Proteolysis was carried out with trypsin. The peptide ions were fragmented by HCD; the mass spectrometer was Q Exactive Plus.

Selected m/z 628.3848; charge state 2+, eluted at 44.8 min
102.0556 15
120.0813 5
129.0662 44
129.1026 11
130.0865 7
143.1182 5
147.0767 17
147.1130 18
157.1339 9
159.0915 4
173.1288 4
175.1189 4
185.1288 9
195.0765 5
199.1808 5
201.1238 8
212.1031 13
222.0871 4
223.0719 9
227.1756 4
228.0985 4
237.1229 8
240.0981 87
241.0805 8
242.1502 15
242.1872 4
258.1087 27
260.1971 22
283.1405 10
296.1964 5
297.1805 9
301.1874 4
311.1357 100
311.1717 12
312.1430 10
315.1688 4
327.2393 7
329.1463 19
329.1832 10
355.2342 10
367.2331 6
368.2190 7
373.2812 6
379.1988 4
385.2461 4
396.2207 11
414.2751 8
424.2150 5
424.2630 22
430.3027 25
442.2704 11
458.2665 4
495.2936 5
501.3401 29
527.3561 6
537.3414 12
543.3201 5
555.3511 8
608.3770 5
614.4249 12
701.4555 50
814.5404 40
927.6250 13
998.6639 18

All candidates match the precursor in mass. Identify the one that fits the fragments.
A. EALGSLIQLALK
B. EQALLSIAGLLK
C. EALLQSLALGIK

Pick B, EQALLSIAGLLK. Matched b and y ions by option: 2 for A, 12 for B and 6 for C.

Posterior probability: 99%
What each peak is:
y1	147.1130
y2	260.1971
y3	373.2812
y4	430.3027
y5	501.3401
y6	614.4249
y7	701.4555
y8	814.5404
y9	927.6250
y10	998.6639
b2	258.1087
b3	329.1463
y1-18	129.1026
y1-17	130.0865
y2-18	242.1872
y11-17^2	555.3511
b2-18	240.0981
b2-17	241.0805
b3-18	311.1357
b4-18	424.2150
a1	102.0556
int(AG)	129.0662
int(AL-28)	157.1339
int(LS-28)	173.1288
int(AL)	185.1288
int(LL-28)	199.1808
int(LS)	201.1238
int(LL)	227.1756
int(IAG)	242.1502
int(SIAG)	329.1832
int(IAGL)	355.2342
int(ALLS)	385.2461